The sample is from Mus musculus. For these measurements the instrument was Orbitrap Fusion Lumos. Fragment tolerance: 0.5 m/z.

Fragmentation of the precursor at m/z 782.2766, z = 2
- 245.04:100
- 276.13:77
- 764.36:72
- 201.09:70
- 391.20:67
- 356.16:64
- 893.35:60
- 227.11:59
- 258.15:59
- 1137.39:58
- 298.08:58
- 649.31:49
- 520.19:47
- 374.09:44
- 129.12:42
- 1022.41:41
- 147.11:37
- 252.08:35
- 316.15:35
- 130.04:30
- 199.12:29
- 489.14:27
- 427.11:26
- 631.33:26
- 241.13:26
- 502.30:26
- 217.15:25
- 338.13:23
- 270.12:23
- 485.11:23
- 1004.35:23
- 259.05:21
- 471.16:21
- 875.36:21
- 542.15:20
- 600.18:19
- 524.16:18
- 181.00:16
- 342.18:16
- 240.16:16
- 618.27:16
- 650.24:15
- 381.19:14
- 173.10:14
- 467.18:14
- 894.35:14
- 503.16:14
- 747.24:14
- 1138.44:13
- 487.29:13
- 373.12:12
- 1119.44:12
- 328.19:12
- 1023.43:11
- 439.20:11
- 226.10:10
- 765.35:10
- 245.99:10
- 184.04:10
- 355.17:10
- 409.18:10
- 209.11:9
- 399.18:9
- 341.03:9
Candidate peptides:
#1 [-17.0265]-QDAEDEEDEEDEK | 99%
PTMs: ammonia loss on the N-terminus
Molecular formula: C60H86N14O35
Error: +0.4 ppm
Explained intensity: 55%
Bonds covered: 11 of 12
Protein match: Nuclear migration protein nudC (Nudc, O35685)
Precursor neutral mass: 1562.539 Da
Fragment matches: {"y1": 147.11, "y2": 276.13, "y3": 391.20, "y4": 520.19, "y5": 649.31, "y6": 764.36, "y7": 893.35, "y8": 1022.41, "y9": 1137.39, "b2": 227.11, "b3": 298.08, "b4": 427.11, "b5": 542.15, "y1-H2O": 129.12, "y2-H2O": 258.15, "y6-NH3": 747.24, "y7-H2O": 875.36, "y8-H2O": 1004.35, "y9-H2O": 1119.44, "b2-H2O": 209.11, "b4-H2O": 409.18, "b5-H2O": 524.16, "a2": 199.12, "a3": 270.12, "a4": 399.18, "y5 13C": 650.24, "y6 13C": 765.35, "y7 13C": 894.35, "y8 13C": 1023.43, "y9 13C": 1138.44}